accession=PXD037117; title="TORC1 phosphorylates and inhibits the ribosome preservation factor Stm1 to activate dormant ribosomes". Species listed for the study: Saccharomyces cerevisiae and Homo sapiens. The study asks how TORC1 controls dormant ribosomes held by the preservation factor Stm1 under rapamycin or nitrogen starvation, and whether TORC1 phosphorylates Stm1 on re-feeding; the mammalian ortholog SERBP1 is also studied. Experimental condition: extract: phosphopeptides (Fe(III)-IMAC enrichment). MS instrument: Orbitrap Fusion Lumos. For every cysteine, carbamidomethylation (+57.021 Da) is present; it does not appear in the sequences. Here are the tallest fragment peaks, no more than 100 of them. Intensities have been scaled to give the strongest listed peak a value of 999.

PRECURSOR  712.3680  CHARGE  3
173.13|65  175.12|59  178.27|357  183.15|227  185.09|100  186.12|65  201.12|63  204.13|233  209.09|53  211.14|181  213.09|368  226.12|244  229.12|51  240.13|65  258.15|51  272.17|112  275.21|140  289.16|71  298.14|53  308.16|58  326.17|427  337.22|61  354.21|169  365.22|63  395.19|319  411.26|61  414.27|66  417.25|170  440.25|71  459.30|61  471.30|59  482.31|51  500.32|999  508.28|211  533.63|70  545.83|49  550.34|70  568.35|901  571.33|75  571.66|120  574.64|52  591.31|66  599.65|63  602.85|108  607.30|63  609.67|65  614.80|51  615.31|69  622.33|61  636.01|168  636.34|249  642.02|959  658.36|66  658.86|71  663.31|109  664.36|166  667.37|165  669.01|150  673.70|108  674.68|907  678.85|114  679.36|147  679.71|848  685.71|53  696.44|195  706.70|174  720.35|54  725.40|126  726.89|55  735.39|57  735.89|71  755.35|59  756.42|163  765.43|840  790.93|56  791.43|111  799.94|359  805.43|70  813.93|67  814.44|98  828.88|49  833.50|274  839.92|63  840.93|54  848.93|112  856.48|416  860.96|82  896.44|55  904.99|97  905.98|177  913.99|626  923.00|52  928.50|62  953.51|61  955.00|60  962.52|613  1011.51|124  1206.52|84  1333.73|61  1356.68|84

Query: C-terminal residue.
K (lysine).

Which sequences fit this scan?
LPDLS(+79.97)PVENKEHKPGPIGK
Conf.: high

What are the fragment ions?
y2 +GK (204.13); y4 +PI (414.27); y5 +G (471.30); y6 +P (568.35); y7 +K (696.44); y8 +H (833.50); y8++ (417.25); y10++ +KE (545.83); y11++ +N (602.85); y12 +E (1333.73); y12++ (667.37); y14++ +PV (765.43); y15++ +S(+79.97) (848.93); y18++ +PDL (1011.51); y18+++ (674.68); b2 +LP (211.14); b3 +D (326.17); y2-H2O (186.12); y12-H2O++ (658.36); y14-H2O++ (756.42); y15-H3PO4++ (799.94); y15-H2O++ (839.92); y16-H3PO4++ (856.48); y17-H3PO4++ (913.99); b3-H2O (308.16); b5-H3PO4 (508.28); b13-H3PO4++ (735.39); b16-H3PO4++ (860.96); a2 (183.15); p-H3PO4+++ (679.71); p-NH3+++ (706.70); internal PD-CO (185.09); internal DL-CO (201.12); internal PD (213.09); internal DL (229.12); internal KE-H2O (240.13); internal KE (258.15); internal PGPI (365.22); y12-H2O++ M+1 (658.86); b13-H3PO4++ M+1 (735.89)